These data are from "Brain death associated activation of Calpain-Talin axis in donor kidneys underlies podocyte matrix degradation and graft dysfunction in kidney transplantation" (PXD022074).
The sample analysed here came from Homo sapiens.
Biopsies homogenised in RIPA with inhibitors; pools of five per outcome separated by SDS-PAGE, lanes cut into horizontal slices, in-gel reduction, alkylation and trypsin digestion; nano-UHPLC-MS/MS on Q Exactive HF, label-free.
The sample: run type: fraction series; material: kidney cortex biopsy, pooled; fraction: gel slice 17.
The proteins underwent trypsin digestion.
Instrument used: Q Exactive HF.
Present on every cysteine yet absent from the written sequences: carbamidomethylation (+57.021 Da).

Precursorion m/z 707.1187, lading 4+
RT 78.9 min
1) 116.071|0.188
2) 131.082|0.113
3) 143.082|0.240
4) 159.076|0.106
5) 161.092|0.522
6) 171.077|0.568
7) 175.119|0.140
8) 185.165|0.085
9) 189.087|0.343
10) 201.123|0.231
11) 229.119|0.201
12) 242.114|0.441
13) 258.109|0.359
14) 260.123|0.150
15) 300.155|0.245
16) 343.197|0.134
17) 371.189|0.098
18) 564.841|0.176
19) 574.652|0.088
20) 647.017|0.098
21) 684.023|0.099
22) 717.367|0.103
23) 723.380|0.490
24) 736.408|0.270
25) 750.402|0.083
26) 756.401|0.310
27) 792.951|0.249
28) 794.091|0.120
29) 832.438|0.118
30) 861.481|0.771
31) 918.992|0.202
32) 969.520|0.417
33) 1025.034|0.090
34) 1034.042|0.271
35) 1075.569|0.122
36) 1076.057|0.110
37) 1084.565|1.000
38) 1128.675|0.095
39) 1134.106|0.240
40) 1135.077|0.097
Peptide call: TSAADLVTETDHLVEDLIISELRER
Certainty: 99%
Theoretical neutral mass: 2824.4454 Da; Intensity explained: 90%; Bonds covered: 14 of 24; From protein: Inositol monophosphatase 2 (IMPA2, O14732); Residues: 48-72; Organism: Homo sapiens
Peak annotations: y1 (175.12) | y9 (1128.68) | y9++ (564.84) | y12++ (736.41) | y13++ (792.95) | y14++ (861.48) | y14+++ (574.65) | y15++ (918.99) | y16++ (969.52) | y17++ (1034.04) | y18++ (1084.57) | y18+++ (723.38) | y19++ (1134.11) | y19+++ (756.40) | y20+++ (794.09) | y21+++ (832.44) | b2 (189.09) | b3 (260.12) | y17-H2O++ (1025.03) | y18-H2O++ (1075.57) | y18-NH3++ (1076.06) | b2-H2O (171.08) | b3-H2O (242.11) | a2 (161.09) | internal SA-CO (131.08) | internal AA (143.08) | internal SA (159.08) | internal VT (201.12) | internal DL (229.12) | internal AAD (258.11) | internal ADL (300.16)